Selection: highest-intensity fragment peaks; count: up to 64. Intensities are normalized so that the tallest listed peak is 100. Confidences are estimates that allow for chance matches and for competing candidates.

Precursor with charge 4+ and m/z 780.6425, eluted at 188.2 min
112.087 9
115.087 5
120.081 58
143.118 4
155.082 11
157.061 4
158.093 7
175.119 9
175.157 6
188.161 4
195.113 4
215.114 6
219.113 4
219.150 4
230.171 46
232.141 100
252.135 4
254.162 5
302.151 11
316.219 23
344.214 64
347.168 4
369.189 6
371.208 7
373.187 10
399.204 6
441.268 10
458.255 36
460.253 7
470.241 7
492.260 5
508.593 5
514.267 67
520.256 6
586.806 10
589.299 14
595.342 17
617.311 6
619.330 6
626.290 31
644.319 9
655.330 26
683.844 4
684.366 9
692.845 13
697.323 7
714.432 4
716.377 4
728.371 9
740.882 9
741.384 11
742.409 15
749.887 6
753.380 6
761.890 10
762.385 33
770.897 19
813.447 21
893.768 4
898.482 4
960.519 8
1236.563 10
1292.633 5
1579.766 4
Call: (+229.16)-NPPGFAFVEFEDPRDAADAVRELDGR (secure)
PTMs: a TMT 6/10/11-plex tag on the N-terminus | Calculated mass: 3118.5311 Da | Mass error: +3.1 ppm | Bonds covered: 15 of 25 | Protein: Serine/arginine-rich splicing factor 3 (Srsf3, P84104) | Protein's organism: Mus musculus | Observed mass: 3118.541 Da | Residues whose order the peaks leave open: P3-G4, V8-D12, P13-R14, A16-D18, A19-R21
What each peak is: y2 232.141 | y14(3+) 514.267 | b1 344.214 | imm F 120.081 | intact tag 230.171 | y8(2+) 458.255 | y14-NH3(2+) 762.385 | internal-PRDAAD 626.290 | a1 316.219 | b6 813.447 | y14(2+) 770.897 | b4 595.342 | b5 742.409 | y5 589.299 | internal-PG 155.082 | internal-PGF 302.151 | y14-H2O(2+) 761.890 | internal-PGFA 373.187 | y11(2+) 586.806 | b2 441.268 | y1 175.119 | imm R-NH3 112.087 | y6-NH3 728.371 | y12(2+) 644.319 | b7 960.519 | y1-NH3 158.093 | internal-PPGFA 470.241 | y4 460.253 | internal-PPGFAF 617.311 | internal-PGFAF 520.256 | internal-DPR 369.189 | internal-PPGF 399.204 | internal-PGFAFV 619.330 | y2-NH3 215.114 | internal-PR 254.162 | y3 347.168 | internal-PP 195.113 | internal-FA 219.113 | b12 1579.766 | y8-NH3 898.482 | internal-PPG 252.135 | y24(3+) 893.768

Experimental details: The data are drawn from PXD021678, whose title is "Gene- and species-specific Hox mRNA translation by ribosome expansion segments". The sample under study is from Mus musculus. Conditions of this sample: strain: C3H/10T1/2; material: cell lysate; extract: 4xS1m aptamer RNA pulldown, RNase A eluate. Digest: trypsin. The instrument in this experiment was LTQ Orbitrap Elite; ions were fragmented by HCD.